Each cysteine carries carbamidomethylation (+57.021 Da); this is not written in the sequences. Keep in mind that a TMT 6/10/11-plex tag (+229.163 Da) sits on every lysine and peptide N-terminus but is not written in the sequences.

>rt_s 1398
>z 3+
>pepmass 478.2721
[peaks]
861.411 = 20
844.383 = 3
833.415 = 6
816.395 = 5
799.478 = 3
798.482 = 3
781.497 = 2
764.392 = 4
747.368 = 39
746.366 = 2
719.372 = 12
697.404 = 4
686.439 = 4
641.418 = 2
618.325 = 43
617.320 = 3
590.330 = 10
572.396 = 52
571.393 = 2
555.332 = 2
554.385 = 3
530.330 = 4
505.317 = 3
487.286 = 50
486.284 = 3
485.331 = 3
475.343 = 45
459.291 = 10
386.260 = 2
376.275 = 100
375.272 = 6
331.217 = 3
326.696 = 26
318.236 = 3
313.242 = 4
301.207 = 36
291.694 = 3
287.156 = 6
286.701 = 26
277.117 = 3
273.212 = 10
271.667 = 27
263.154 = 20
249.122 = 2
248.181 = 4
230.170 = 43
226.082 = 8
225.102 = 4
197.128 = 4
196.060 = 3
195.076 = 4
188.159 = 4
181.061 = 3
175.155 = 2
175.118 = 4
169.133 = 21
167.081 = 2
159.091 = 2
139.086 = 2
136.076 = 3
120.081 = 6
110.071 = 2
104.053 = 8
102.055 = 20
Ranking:
1. AWMENPVK, 0.99
PTMs: only the fixed ones
Error: -0.4 ppm
Intensity explained: 74%
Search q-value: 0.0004
Organism: Gallus gallus
Peak identities:
102.055 E immonium
104.053 M immonium
159.091 W immonium
169.133 internal-PV-CO
197.128 internal-PV
230.170 cleaved tag
273.212 a1
286.701 y3++
301.207 b1
376.275 y1
459.291 a2
475.343 y2
487.286 b2
554.385 y3-H2O
572.396 y3
590.330 a3
618.325 b3
686.439 y4
719.372 a4
747.368 b4
833.415 a5
844.383 b5-NH3
861.411 b5

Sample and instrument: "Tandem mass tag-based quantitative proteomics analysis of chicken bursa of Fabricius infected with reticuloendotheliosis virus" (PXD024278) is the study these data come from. Biological source: Gallus gallus. The proteins had been digested by trypsin. Note that the data were acquired on Q Exactive Plus with HCD fragmentation.